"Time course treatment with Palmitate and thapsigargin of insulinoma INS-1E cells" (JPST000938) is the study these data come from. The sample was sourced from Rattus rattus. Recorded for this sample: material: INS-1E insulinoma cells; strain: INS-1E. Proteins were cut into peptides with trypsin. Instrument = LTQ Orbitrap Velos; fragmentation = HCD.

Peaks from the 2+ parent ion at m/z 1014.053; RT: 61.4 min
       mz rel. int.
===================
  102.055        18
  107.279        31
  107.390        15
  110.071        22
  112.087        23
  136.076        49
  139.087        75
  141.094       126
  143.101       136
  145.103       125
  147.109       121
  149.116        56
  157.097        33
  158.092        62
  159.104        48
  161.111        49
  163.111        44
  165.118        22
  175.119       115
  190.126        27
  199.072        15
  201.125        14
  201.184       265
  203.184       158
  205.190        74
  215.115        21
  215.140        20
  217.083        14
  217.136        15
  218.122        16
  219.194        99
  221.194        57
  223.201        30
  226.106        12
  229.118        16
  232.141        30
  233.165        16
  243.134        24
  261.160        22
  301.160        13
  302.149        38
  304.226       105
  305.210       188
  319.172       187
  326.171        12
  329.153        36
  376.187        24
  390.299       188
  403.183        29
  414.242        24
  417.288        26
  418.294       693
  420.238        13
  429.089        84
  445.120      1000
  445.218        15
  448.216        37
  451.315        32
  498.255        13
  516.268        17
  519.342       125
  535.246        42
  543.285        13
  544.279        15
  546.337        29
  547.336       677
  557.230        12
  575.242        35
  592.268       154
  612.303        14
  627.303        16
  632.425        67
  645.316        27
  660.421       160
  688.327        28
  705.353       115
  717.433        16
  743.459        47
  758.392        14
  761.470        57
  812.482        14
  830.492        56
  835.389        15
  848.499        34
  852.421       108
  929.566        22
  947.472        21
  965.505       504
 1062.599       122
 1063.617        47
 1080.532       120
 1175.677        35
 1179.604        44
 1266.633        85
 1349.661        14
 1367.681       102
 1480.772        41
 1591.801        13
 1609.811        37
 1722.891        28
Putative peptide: [iTRAQ8plex]-IEITSVDLFLGSESGR
How sure: high, 99%
Modified residues: an iTRAQ 8-plex tag on the N-terminus | Monoisotopic mass: 2026.0889 Da | Explained intensity: 59% | Protein match: Trafficking protein particle complex subunit 11 (Trappc11, D3ZHI8) | Residues the ladder does not order: none
Labelled peaks: immonium E = 102.055, immonium R-NH3 = 112.087, y1-NH3+ = 158.092, y1+ = 175.119, int. SE-H2O = 199.072, int. DL-CO = 201.125, y2-NH3+ = 215.115, int. IT = 215.140, int. SE = 217.083, int. DL = 229.118, y2+ = 232.141, int. LF-CO = 233.165, int. EI = 243.134, int. LF = 261.160, y3-H2O+ = 301.160, y3-NH3+ = 302.149, whole tag = 305.210, y3+ = 319.172, int. DLF = 376.187, a1+ = 390.299, int. TSVD = 403.183, b1+ = 418.294, y4+ = 448.216, a2+ = 519.342, y5+ = 535.246, b2+ = 547.336, y6-NH3+ = 575.242, y6+ = 592.268, a3+ = 632.425, b3+ = 660.421, y7-NH3+ = 688.327, y7+ = 705.353, b4-H2O+ = 743.459, b4+ = 761.470, b5-H2O+ = 830.492, y8-NH3+ = 835.389, b5+ = 848.499, y8+ = 852.421, b6-H2O+ = 929.566, y9+ = 965.505, b7+ = 1062.599, b7+ 13C = 1063.617, y10+ = 1080.532, b8+ = 1175.677, y11+ = 1179.604, y12+ = 1266.633, y13-H2O+ = 1349.661, y13+ = 1367.681, y14+ = 1480.772, y15-H2O+ = 1591.801, y15+ = 1609.811